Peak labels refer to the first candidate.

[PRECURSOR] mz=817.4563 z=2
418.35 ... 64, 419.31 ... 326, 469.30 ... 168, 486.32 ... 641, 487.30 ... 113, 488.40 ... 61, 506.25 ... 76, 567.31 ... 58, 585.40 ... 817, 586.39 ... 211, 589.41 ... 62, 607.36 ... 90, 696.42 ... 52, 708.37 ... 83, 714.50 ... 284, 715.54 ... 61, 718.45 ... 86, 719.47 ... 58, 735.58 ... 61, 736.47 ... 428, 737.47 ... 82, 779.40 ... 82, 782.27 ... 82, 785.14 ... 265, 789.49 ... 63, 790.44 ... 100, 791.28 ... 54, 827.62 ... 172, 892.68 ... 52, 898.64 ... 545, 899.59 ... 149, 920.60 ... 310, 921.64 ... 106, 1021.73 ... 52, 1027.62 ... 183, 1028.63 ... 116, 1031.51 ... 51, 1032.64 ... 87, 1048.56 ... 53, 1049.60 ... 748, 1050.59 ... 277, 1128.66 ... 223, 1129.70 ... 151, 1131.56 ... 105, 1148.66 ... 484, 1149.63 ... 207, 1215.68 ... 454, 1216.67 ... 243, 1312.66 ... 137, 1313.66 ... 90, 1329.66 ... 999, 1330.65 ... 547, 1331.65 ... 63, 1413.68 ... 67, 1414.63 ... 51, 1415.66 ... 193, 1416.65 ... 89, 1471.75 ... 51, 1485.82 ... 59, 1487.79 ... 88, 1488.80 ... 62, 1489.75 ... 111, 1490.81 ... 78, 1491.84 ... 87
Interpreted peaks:
585.40 y5
1049.60 b7
486.32 y4
898.64 y8
1148.66 b8
1215.68 y11
736.47 b4
419.31 b1
920.60 b6
714.50 y6
1050.59 b7 iso1
1216.67 y11 iso1
1128.66 y10
586.39 y5 iso1
1149.63 b8 iso1
1027.62 y9
827.62 y7
469.30 y4-NH3
1129.70 y10 iso1
899.59 y8 iso1
1028.63 y9 iso1
487.30 y4 iso1
921.64 b6 iso1
1131.56 b8-NH3
790.44 b5-NH3
607.36 b3
1032.64 b7-NH3
718.45 b4-H2O
708.37 a4
779.40 a5
737.47 b4 iso1
506.25 b2
789.49 b5-H2O
589.41 b3-H2O
715.54 y6 iso1
567.31 y5-H2O
791.28 b5-NH3 iso1
696.42 y6-H2O
1031.51 b7-H2O
Matches:
- (itraq8)-NSTEALEVPLTR (0.99)
Mods: an iTRAQ 8-plex tag on the N-terminus | Molecular formula: C63[13C]7H120N19[15N]O24 | Precursor error: -0.6 ppm | Matched intensity: 71% | Cleavages seen: 8 of 11 | Neutral mass: 1632.898 Da | Stretches of unproven order: P9-R12

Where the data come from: The sample was prepared from Rattus rattus. Experimental condition: material: INS-1E insulinoma cells; strain: INS-1E. Protein cleavage by trypsin. Note that the data were acquired on LTQ Orbitrap Velos with CID fragmentation. Fragment tolerance: 0.5 m/z.